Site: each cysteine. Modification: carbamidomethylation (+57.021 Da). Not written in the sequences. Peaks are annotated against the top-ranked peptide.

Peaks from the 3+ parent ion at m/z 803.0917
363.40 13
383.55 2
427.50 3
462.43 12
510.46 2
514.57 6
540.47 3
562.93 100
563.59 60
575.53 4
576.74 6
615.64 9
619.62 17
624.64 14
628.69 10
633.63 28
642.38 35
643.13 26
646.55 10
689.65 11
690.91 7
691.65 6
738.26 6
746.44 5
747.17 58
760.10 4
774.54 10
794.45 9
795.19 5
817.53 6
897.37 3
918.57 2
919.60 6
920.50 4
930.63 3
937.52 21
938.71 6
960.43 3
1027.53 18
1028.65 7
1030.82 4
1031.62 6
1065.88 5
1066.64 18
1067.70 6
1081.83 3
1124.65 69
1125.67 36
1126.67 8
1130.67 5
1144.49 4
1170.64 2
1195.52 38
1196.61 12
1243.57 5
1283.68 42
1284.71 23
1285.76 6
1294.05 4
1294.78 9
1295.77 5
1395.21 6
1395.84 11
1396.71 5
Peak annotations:
- y10^2, 562.93
- y10, 1124.65
- b10, 1283.68
- y10 isotope, 1125.67
- b10^2, 642.38
- b10-18^2, 633.63
- b10 isotope, 1284.71
- y18-18^2, 1066.64
- y9, 1027.53
- y11^2, 619.62
- y5, 615.64
- y9 isotope, 1028.65
- b11^2, 690.91
- y7, 817.53
- b18^2, 1081.83
- y8, 930.63
- b9, 1170.64
Match: EKRYETLSYLPPLSDQQIAR (probable)
Modified residues: none | Elemental formula: C107H171N29O34 | Calculated monoisotopic mass: 2406.2543 Da | Precursor error: -0.4 ppm | Cleavages seen: 7 of 19 | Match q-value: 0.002 | Residues the ladder does not order: E1-Y9, S14-D15, Q16-I18, A19-R20

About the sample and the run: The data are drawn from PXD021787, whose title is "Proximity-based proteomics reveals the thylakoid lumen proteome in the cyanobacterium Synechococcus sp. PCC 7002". Species listed for the study: Synechococcus sp. and Picosynechococcus sp. PCC 7002. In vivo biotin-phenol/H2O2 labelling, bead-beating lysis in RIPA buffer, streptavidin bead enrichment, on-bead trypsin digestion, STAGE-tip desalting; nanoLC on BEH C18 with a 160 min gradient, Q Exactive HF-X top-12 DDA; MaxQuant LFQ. Conditions of this sample: strain: PCC 7002; material: cells; medium: A+ medium, 37 °C, continuous light; treatment: biotin-phenol 2.5 mM 30 min then H2O2 10 mM 1 min (APEX2 labelling); extract: streptavidin enrichment of biotinylated proteins, on-bead trypsin digest. Protein digestion was performed with trypsin. Recorded on Q Exactive HF-X. Fragments were measured at unit resolution, so match them within 0.5 m/z.